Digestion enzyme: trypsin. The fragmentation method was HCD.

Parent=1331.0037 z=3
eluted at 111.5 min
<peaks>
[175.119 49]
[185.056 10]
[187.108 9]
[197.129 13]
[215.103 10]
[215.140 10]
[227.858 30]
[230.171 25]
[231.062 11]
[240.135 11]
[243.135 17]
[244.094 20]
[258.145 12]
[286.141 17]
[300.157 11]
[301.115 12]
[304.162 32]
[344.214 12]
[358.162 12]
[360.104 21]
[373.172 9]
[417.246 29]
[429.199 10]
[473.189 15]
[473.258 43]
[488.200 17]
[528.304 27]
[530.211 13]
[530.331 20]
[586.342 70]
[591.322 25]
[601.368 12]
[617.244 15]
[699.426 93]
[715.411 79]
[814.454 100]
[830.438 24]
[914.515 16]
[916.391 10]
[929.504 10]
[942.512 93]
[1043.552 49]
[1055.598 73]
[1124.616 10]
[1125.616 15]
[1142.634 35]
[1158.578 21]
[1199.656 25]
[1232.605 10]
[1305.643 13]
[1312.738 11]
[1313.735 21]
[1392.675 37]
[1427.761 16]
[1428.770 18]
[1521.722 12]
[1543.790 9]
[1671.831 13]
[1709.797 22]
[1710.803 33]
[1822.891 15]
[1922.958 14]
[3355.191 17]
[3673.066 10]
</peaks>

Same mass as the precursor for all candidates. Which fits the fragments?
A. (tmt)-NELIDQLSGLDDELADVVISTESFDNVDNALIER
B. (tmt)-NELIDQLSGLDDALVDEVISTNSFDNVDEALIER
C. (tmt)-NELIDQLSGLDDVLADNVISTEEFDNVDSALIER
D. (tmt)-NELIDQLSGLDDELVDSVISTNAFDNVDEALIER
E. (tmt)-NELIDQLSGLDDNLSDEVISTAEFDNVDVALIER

A, i.e. (tmt)-NELIDQLSGLDDELADVVISTESFDNVDNALIER. How many b and y ions match? 27 for A, 19 for B, 16 for C, 17 for D and 17 for E.

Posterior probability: 0.99
Ions assigned:
* 175.119 = y1
* 187.108 = internal-DV-CO
* 215.103 = internal-DV
* 215.140 = internal-EL-CO
* 230.171 = tag ion
* 231.062 = internal-DD
* 240.135 = internal-LSG-H2O
* 243.135 = internal-EL
* 244.094 = internal-DQ
* 258.145 = internal-LSG
* 286.141 = internal-GLD
* 300.157 = internal-LAD
* 301.115 = internal-DNA
* 304.162 = y2
* 344.214 = b1
* 358.162 = internal-DEL
* 360.104 = internal-DDE
* 373.172 = internal-SGLD
* 417.246 = y3
* 429.199 = internal-DELA
* 473.189 = internal-LDDE
* 473.258 = b2
* 530.331 = y4
* 586.342 = b3
* 601.368 = y5
* 699.426 = b4
* 715.411 = y6
* 814.454 = b5
* 830.438 = y7
* 914.515 = a6
* 929.504 = y8
* 942.512 = b6
* 1043.552 = y9
* 1055.598 = b7
* 1124.616 = b8-H2O
* 1142.634 = b8
* 1158.578 = y10
* 1199.656 = b9
* 1305.643 = y11
* 1312.738 = b10
* 1392.675 = y12
* 1427.761 = b11
* 1428.770 = b11 isotope
* 1521.722 = y13
* 1671.831 = b13
* 1709.797 = y15
* 1710.803 = y15 isotope
* 1822.891 = y16